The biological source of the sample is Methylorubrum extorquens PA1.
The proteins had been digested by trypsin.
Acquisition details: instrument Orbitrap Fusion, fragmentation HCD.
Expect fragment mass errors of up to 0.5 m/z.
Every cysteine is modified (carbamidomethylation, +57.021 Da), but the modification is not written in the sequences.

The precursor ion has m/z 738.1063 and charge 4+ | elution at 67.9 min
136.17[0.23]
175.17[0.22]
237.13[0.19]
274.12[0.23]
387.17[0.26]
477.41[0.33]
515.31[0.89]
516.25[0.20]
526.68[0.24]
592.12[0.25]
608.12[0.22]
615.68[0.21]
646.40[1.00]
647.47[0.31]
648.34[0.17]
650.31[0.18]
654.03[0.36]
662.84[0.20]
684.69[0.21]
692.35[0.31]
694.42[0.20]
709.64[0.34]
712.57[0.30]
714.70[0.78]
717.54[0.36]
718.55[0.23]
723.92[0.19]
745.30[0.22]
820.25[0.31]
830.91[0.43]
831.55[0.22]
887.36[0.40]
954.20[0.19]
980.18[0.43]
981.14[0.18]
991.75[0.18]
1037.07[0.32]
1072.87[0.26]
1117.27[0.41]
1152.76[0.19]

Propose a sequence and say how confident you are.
{"VHAEHYSEVELEHVLADNCAMQLVR": 0.99}

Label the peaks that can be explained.
136.17 -> imm(Y), 175.17 -> y1, 237.13 -> b2, 274.12 -> y2, 387.17 -> y3, 477.41 -> b8++, 515.31 -> y4, 516.25 -> y4 isotope, 526.68 -> b9++, 615.68 -> b16+++, 646.40 -> y5, 647.47 -> y5 isotope, 654.03 -> b17+++, 709.64 -> y18+++, 712.57 -> b12++, 717.54 -> y6, 745.30 -> b19+++, 887.36 -> b15++, 980.18 -> b17++, 1037.07 -> b18++, 1117.27 -> b19++, 1152.76 -> b20++

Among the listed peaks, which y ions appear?
y1, y2, y3, y4, y5, y6 and y18.